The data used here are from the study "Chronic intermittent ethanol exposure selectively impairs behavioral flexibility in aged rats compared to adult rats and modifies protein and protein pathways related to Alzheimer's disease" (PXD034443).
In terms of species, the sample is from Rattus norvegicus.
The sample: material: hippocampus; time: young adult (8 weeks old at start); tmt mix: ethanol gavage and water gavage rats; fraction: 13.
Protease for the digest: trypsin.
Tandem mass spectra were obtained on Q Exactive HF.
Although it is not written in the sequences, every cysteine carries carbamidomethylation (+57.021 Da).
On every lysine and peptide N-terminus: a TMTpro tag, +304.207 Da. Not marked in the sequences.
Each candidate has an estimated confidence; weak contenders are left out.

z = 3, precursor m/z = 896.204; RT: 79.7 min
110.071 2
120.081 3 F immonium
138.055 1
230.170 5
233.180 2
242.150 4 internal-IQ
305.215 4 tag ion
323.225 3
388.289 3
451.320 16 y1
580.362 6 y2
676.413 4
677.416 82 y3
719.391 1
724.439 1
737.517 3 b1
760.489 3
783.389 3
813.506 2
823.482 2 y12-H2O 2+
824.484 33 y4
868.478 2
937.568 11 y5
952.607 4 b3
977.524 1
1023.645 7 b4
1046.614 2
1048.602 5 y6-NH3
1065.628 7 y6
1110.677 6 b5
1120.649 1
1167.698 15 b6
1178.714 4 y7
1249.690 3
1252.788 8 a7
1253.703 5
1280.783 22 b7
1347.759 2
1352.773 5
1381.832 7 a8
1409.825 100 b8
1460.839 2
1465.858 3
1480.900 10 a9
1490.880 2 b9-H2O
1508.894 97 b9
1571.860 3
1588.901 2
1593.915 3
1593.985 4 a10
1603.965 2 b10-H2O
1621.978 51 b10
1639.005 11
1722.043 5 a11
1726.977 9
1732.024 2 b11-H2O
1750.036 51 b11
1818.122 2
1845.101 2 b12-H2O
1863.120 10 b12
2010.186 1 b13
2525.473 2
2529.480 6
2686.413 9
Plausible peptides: {"KSQASGIEVIQLFPEK": 0.99}
Mods: only the fixed ones
Chemical formula: C104[13C]21H207N23[15N]6O34
Theoretical neutral mass: 2685.5887 Da
Bonds covered: 14 of 15
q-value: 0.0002
Protein match: Apoptosis-inducing factor 1, mitochondrial (Aifm1, Q9JM53)
Location: 321-336
Protein's organism: Rattus norvegicus